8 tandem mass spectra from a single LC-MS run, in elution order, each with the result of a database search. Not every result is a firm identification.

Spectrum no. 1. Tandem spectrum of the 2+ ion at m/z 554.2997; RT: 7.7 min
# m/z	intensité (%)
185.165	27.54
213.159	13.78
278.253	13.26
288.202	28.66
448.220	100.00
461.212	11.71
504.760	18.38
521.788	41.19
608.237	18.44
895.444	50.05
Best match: VLPSNHGDLR
Posterior probability: 0.90
Lower-ranked matches: n/a
Chemical formula: C47H78N16O15
Species: Eubacterium maltosivorans
Neutral mass: 1106.585 Da
Annotated peaks: 185.17: a2; 213.16: b2; 288.20: y2; 448.22: y8++; 504.76: y9++; 608.24: PSNHGD internal; 895.44: y8

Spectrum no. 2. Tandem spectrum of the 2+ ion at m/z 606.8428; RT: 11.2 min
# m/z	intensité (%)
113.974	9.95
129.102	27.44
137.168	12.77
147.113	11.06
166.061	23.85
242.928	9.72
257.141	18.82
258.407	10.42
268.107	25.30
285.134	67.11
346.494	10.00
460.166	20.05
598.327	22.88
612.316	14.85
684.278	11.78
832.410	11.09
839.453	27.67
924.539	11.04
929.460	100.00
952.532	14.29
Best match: RGGVQNLNLNK
Posterior probability: 0.90
Lower-ranked matches: n/a
Chemical formula: C50H89N19O16
Species: Eubacterium maltosivorans
Neutral mass: 1211.671 Da
Annotated peaks: 129.10: y1-H2O; 147.11: y1; 598.33: parent-NH3++; 612.32: b6; 839.45: b8; 924.54: a9; 952.53: b9

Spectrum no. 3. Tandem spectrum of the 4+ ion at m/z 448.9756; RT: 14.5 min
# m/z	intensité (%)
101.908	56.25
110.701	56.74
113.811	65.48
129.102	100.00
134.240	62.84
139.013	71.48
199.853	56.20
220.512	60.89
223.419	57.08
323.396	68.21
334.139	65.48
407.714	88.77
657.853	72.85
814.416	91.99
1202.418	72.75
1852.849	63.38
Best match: VTDYGTVDKPPKMEGR
Posterior probability: 0.60
Lower-ranked matches: n/a
Neutral mass: 1791.873 Da
Annotated peaks: 407.71: y7++; 657.85: y12++; 814.42: y7

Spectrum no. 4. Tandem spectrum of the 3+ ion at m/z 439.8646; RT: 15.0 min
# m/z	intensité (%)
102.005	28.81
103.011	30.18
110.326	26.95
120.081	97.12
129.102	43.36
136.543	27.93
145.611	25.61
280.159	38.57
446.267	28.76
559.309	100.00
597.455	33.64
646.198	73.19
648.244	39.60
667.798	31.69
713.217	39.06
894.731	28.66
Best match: M[Oxidation]HDMDIPESVK
Posterior probability: 0.30
Lower-ranked matches: MHDM[Oxidation]DIPESVK (confidence 0.30)
Neutral mass: 1316.572 Da
Annotated peaks for the leading candidate: 129.10: y1-H2O; 280.16: y5++; 559.31: y5; 646.20: b5

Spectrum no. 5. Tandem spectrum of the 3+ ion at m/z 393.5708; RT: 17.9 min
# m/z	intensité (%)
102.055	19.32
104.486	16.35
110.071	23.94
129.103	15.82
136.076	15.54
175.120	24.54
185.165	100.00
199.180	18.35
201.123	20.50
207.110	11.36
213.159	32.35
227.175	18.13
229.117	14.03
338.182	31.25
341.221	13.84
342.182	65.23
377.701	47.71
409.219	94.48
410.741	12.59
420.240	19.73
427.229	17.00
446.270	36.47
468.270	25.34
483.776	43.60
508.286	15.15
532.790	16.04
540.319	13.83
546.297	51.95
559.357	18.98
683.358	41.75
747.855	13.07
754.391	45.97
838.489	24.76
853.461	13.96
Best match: VLLVAHGNSIR
Posterior probability: 0.99
Lower-ranked matches: n/a
Chemical formula: C52H91N17O14
Species: Eubacterium maltosivorans
Neutral mass: 1177.691 Da
Annotated peaks: 110.07: Imm-H; 175.12: y1; 185.17: a2; 199.18: LL-CO internal; 201.12: SI internal; 213.16: b2; 227.18: LL internal; 342.18: y6++; 377.70: y7++; 427.23: y8++; 483.78: y9++; 540.32: y10++; 546.30: y5; 683.36: y6; 754.39: y7; 853.46: y8

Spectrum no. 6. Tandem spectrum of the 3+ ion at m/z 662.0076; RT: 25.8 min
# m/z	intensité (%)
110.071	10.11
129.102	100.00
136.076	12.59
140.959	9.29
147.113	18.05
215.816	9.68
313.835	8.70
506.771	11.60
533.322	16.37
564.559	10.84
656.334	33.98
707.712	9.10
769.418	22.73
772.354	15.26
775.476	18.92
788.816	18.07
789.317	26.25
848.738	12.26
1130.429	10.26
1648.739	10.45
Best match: RVDGEVLKDTVTMTYEK
Posterior probability: 0.90
Lower-ranked matches: n/a
Chemical formula: C85H142N22O30S
Species: Eubacterium maltosivorans
Neutral mass: 1983.001 Da
Annotated peaks: 129.10: y1-H2O; 136.08: Imm-Y; 147.11: y1; 506.77: b9++; 656.33: b6; 769.42: b7; 772.35: y6

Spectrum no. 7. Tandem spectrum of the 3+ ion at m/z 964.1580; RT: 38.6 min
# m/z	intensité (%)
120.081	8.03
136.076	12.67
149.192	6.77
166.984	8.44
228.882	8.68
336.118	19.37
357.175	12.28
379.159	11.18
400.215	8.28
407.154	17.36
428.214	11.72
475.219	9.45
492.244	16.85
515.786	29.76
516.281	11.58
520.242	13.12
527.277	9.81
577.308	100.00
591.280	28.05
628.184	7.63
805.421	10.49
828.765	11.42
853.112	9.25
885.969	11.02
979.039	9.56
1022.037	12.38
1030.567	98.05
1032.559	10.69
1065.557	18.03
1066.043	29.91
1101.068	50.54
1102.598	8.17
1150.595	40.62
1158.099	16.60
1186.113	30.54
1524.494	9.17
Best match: YGDALAVASSADKTFSYIPKLDPASFR
Posterior probability: 0.90
Lower-ranked matches: n/a
Chemical formula: C132H200N32O41
Species: Eubacterium maltosivorans
Neutral mass: 2889.452 Da
Annotated peaks: 120.08: Imm-F; 136.08: Imm-Y; 336.12: b3; 357.18: GDAL internal; 379.16: a4; 407.15: b4; 492.24: a5; 515.79: y9++; 520.24: b5; 577.31: y5; 591.28: b6; 805.42: y7; 1022.04: y18++; 1030.57: y9; 1065.56: y19++; 1101.07: y20++; 1150.60: y21++; 1186.11: y22++

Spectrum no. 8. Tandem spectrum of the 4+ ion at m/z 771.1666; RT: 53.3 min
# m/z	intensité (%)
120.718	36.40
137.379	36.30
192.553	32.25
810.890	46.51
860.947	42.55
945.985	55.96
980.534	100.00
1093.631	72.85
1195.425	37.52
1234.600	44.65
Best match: VPVPTGSLTQLVAVVEGTVTADQVNEAMKK
Posterior probability: 0.60
Lower-ranked matches: n/a
Neutral mass: 3080.637 Da
Annotated peaks: 810.89: y15++; 980.53: b10; 1093.63: b11; 1234.60: y11

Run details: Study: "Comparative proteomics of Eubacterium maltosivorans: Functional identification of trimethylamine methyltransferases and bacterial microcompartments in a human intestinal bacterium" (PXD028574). This one is from Eubacterium maltosivorans. Eubacterium maltosivorans, a human gut bacterium, was grown on different quaternary amines (carnitine, choline, betaine) and a further condition to identify proteins such as trimethylamine methyltransferases and bacterial microcompartment proteins involved in their degradation. Each condition was done in two biological replicates and analysed by shotgun proteomics. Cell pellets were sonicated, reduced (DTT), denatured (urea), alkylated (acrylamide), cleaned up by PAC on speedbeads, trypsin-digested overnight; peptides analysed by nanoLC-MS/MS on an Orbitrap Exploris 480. Conditions of this sample: material: cells; medium: basal medium with 2.5 g/L peptone and 2.5 g/L yeast extract; time: late exponential phase. Digested with trypsin. Instrument used: Orbitrap Exploris 480. Fragmentation used: HCD.